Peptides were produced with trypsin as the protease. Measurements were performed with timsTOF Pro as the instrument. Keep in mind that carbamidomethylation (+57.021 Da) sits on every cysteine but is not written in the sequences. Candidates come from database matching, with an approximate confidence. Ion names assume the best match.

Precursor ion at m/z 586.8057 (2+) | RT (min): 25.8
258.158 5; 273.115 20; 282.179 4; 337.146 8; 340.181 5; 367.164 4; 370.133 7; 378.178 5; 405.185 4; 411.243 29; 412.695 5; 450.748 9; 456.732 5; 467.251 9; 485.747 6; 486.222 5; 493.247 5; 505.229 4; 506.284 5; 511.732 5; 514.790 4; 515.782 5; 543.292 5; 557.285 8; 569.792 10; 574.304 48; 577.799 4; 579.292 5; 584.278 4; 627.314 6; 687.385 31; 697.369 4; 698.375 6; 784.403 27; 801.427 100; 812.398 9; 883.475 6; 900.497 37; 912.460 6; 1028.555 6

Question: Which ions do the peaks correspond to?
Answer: y3 +HVR at 411.243, y4 +Y at 574.304, y5 +L at 687.385, y6 +N at 801.427, y7 +V at 900.497, y7²⁺ at 450.748, y9 +GA at 1028.555, y9²⁺ at 514.790, y10²⁺ +G at 543.292, b4 at 273.115, b6 +VN at 486.222, y4-NH3 at 557.285, y6-NH3 at 784.403, y7-NH3 at 883.475, precursor-H2O²⁺ at 577.799

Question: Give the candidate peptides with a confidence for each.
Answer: SGGAVNLYHVR
Confidence: very strong, 99%

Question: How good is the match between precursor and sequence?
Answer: The error is -11.0 ppm, given a calculated m/z of 586.8122.

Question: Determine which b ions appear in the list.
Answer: b4 and b6.

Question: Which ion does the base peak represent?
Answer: m/z 801.427 represents y6, namely the last 6 residues (NLYHVR), charge 1+.

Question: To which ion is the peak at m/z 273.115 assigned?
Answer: Ion: b4. m/z: 273.115. Corresponds to the first 4 residues (SGGA), charge 1+.